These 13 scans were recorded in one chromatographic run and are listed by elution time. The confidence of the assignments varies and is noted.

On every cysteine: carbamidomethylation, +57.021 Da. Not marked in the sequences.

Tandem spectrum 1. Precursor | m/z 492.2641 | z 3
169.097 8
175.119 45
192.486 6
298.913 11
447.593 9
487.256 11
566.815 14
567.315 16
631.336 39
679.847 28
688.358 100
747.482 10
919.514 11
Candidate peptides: {"VNEGRPYAGKIDR": 0.85}
Modifications: none | Formula: C63H103N21O20 | Calculated monoisotopic mass: 1473.7688 Da | Precursor error: +1.1 ppm
Fragment ions: 688.36 (y12++) | 175.12 (y1) | 631.34 (y11++) | 679.85 (y12-NH3++) | 567.32 (y10++ isotope) | 566.82 (y10++)

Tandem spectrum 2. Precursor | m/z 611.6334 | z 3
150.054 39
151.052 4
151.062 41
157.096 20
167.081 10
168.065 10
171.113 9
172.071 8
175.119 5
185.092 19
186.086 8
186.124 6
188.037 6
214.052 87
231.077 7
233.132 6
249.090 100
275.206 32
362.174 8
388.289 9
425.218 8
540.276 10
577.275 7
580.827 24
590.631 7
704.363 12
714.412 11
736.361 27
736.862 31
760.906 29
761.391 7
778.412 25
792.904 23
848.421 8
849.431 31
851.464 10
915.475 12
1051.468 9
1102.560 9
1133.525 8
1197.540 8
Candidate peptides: {"TM(+15.99)IGQEELHNM(+15.99)EIKK": 0.40}
Fragment ions: 249.09 (b2) | 275.21 (y2) | 736.86 (y12++ isotope) | 760.91 (y13-CH4SO++) | 736.36 (y12++) | 778.41 (y6) | 792.90 (y13++) | 185.09 (b2-CH4SO) | 915.48 (y7) | 704.36 (y12-CH4SO++) | 714.41 (y6-CH4SO) | 388.29 (y3) | 362.17 (b3) | 761.39 (y6-NH3) | 231.08 (b2-H2O)

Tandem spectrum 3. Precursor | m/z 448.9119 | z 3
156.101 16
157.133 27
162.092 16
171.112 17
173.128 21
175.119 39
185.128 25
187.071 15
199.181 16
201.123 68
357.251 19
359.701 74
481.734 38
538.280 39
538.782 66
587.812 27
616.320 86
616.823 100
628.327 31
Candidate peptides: {"LGVIEDSANR(+14.02)TR": 0.70, "LGVIEDSANRTR(+14.02)": 0.05}
Localization is not certain.
Fragment ions (best match): 616.82 (y11++ isotope) | 616.32 (y11++) | 359.70 (y6++) | 538.28 (y9++) | 175.12 (y1) | 481.73 (y8++) | 587.81 (y10++) | 171.11 (b2)

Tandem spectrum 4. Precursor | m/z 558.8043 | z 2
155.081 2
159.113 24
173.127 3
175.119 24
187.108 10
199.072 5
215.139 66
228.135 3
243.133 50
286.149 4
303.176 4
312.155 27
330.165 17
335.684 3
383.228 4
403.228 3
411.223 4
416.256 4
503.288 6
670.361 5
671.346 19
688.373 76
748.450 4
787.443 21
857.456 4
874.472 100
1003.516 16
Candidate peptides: {"LESVQGSLQR": 0.50, "LESVQGSIQR": 0.50}
The sequence fits with Ile and with Leu.
Fragment ions (best match): 874.47 (y8) | 688.37 (y6) | 215.14 (a2) | 243.13 (b2) | 312.16 (b3-H2O) | 159.11 (SV-CO internal) | 175.12 (y1) | 787.44 (y7) | 671.35 (y6-NH3) | 330.17 (b3) | 1003.52 (y9) | 187.11 (SV internal) | 503.29 (y4) | 670.36 (y6-H2O) | 303.18 (y2) | 411.22 (b4-H2O) | 286.15 (y2-NH3) | 416.26 (y3) | 335.68 (y6-H2O++) | 228.14 (VQ internal)

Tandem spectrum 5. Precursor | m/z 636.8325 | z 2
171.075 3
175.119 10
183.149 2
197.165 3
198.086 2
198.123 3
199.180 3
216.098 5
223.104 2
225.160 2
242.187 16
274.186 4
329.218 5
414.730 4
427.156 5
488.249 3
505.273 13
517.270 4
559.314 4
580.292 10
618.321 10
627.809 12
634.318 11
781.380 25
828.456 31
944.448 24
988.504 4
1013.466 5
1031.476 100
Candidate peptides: {"LKSYFETGTAR": 0.99}
Modifications: none | Formula: C57H89N15O18 | Calculated monoisotopic mass: 1271.6510 Da | Precursor error: -0.4 ppm | Cleavage: one end was not made by the enzyme
Fragment ions: 1031.48 (y9) | 781.38 (y7) | 944.45 (y8) | 242.19 (b2) | 505.27 (y5) | 634.32 (y6) | 580.29 (y10++) | 175.12 (y1) | 1013.47 (y9-H2O) | 329.22 (b3) | 488.25 (y5-NH3) | 225.16 (b2-NH3)

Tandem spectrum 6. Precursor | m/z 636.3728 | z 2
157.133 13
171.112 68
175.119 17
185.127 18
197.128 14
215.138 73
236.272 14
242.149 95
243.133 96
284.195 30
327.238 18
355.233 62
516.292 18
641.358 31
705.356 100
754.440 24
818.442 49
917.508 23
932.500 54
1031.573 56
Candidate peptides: {"AVALVIPEM(+15.99)KGK": 0.35}
Fragment ions: 705.36 (y6) | 242.15 (b3) | 171.11 (b2) | 355.23 (b4) | 818.44 (y7) | 641.36 (y6-CH4SO) | 284.20 (VAL internal) | 754.44 (y7-CH4SO) | 917.51 (y8) | 327.24 (a4) | 185.13 (AL internal) | 157.13 (AL-CO internal)

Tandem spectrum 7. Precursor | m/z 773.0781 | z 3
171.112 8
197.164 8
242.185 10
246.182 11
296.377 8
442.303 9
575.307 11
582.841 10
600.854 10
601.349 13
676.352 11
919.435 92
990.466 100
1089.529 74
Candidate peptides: none found

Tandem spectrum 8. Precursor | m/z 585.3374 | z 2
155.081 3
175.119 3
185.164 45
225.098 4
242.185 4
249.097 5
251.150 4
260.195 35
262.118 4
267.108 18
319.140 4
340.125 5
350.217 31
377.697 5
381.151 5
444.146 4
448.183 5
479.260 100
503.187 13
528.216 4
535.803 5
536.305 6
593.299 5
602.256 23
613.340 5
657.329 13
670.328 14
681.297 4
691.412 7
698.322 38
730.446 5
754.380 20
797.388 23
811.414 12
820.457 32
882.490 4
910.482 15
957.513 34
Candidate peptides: unknown

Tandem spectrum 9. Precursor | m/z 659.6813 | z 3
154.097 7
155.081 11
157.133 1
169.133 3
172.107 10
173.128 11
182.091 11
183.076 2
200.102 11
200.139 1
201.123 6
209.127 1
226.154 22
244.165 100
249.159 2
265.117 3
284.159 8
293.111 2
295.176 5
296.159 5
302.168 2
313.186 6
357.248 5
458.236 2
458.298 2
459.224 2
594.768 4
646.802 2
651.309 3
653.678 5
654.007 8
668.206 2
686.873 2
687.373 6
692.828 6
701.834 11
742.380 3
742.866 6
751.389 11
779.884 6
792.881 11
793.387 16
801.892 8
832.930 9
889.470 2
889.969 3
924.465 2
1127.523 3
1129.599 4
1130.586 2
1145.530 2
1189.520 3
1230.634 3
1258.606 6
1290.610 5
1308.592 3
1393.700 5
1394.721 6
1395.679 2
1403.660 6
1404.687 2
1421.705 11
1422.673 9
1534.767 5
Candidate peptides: not identified

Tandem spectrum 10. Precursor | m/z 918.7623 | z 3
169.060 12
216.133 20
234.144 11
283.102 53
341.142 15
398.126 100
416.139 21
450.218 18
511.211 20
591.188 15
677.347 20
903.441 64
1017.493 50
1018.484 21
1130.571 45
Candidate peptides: {"EGNDLYN(+0.98)EMIESKVINPENLSESK via the M+1 peak": 0.80, "EGNDLYNEMIESKVINPENLSESK via the M+2 peak": 0.05}
Deamidation and a 13C precursor both add about 1 Da.
Fragment ions (best match): 398.13 (b4-H2O) | 903.44 (y8) | 283.10 (b3-H2O) | 1017.49 (y9) | 1130.57 (y10) | 416.14 (b4) | 511.21 (b5-H2O) | 216.13 (y2-H2O) | 677.35 (y6) | 450.22 (y4) | 341.14 (NPE internal) | 169.06 (b2-H2O) | 234.14 (y2)

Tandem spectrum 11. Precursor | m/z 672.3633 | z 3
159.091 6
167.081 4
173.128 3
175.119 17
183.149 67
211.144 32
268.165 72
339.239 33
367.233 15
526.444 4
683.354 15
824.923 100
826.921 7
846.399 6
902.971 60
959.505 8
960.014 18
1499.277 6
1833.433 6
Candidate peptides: {"PIGVPSVPYRLPGSQYER": 0.90}
Modifications: none | Formula: C92H143N25O26 | Calculated monoisotopic mass: 2014.0636 Da | Precursor error: +2.2 ppm
Fragment ions: 824.92 (y14++) | 268.17 (b3) | 183.15 (a2) | 902.97 (y16++) | 339.24 (a4) | 211.14 (b2) | 960.01 (y17++ isotope) | 175.12 (y1) | 683.35 (y11++) | 367.23 (b4) | 959.51 (y17++)

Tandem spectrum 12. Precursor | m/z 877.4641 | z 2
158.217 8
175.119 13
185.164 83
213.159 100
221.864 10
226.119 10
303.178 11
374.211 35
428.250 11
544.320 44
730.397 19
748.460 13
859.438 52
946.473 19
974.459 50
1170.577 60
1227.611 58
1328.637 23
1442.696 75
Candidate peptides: {"LVVGGTGPVDEWGIAGAR": 0.99}
Modifications: none | Formula: C78H124N22O24 | Calculated monoisotopic mass: 1752.9159 Da | Precursor error: -1.3 ppm | Cleavage: one end was not made by the enzyme
Fragment ions: 213.16 (b2) | 185.16 (a2) | 1442.70 (y15) | 1170.58 (y11) | 1227.61 (y12) | 859.44 (y8) | 974.46 (y9) | 544.32 (y6) | 374.21 (y4) | 1328.64 (y13) | 730.40 (y7) | 175.12 (y1) | 303.18 (y3)

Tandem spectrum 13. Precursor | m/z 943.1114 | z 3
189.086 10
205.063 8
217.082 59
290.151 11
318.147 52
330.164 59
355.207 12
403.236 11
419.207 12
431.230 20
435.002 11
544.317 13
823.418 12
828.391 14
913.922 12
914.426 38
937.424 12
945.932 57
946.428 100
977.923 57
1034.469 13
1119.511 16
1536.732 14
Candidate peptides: {"SELIM(+15.99)GLIPAESNEEM(+31.99)VEKFEPMR": 0.25, "SELIM(+15.99)GLIPAESNEEMVEKFEPM(+31.99)R": 0.10}
Localization is not certain.
Fragment ions (best match): 217.08 (b2) | 330.16 (b3) | 977.92 (y16++) | 318.15 (IM(+15.99)G internal) | 431.23 (LIM(+15.99)G internal) | 1119.51 (y19++) | 1034.47 (y17++) | 937.42 (prec-NH3+++) | 189.09 (a2)

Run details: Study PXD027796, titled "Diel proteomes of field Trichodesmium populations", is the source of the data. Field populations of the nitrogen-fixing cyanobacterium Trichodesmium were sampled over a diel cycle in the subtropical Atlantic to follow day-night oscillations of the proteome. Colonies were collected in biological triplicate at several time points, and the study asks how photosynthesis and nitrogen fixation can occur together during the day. The digestion used trypsin. Measurements were performed with Q Exactive HF as the instrument.